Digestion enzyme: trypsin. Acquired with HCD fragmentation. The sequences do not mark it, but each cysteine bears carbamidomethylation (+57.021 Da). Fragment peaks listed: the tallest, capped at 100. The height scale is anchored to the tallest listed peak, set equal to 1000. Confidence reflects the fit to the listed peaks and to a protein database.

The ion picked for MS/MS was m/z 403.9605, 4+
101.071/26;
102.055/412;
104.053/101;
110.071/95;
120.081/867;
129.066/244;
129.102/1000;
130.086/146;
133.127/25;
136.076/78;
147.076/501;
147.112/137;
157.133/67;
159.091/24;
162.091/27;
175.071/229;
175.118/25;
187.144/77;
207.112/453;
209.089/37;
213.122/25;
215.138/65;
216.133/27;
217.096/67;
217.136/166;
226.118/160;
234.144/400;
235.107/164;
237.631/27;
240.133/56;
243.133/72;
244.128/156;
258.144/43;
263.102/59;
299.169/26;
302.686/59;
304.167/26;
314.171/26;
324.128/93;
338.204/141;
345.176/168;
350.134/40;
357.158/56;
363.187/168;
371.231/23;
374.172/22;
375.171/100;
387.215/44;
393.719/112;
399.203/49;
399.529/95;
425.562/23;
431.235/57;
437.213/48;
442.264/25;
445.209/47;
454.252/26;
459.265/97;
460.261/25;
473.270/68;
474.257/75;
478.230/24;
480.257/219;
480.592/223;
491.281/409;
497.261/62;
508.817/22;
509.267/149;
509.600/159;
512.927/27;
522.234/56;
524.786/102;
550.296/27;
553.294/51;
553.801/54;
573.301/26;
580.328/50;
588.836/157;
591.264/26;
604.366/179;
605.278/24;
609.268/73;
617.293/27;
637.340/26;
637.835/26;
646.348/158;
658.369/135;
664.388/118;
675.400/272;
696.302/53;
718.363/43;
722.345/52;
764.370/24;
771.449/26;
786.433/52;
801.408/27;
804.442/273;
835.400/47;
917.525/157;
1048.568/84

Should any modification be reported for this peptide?
No, none to report.

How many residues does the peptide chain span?
The peptide is 14 residues long.

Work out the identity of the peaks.
  129.10 y1-H2O
  120.08 immonium F
  147.08 a2
  207.11 SF-CO internal
  102.06 immonium E
  491.28 y4
  234.14 y2
  804.44 y7
  675.40 y6
  175.07 b2
  480.59 y12 3+ 13C
  480.26 y12 3+
  604.37 y5
  345.18 y3-H2O
  363.19 y3
  235.11 SF internal
  509.60 y13 3+ 13C
  646.35 y11 2+
  917.53 y8
  588.84 y10 2+
  244.13 DK internal
  509.27 y13 3+
  130.09 y1-NH3
  338.20 y6 2+
  147.11 y1
  658.37 y6-NH3
  393.72 y7-H2O 2+
  524.79 y9 2+
  104.05 immonium M
  375.17 DKM internal
  459.27 y8 2+
  1048.57 y9
  474.26 y4-NH3
  243.13 IE internal
  473.27 y4-H2O
  217.10 SF-H2O internal
  215.14 IE-CO internal
  263.10 FD internal
  302.69 y5 2+
  431.24 y11 3+
  240.13 KE-H2O internal
  522.23 FDKM internal
  696.30 b6
  786.43 y7-H2O
  445.21 MIEA internal
  258.14 KE internal
  350.13 SFD internal
  237.63 y4-NH3 2+
  216.13 y2-H2O
  637.84 y11-NH3 2+
  314.17 IEA internal
  637.34 y11-H2O 2+
  442.26 EAIK internal
  478.23 SFDK internal
  374.17 MIE internal

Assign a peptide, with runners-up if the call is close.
{"SSFDKMIEAIKESK": "99%"}

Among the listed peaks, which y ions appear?
y1, y2, y3, y4, y5, y6, y7, y8, y9, y10, y11, y12 and y13.

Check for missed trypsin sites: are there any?
2 skipped, after K5 and K11.

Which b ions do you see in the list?
b2 and b6.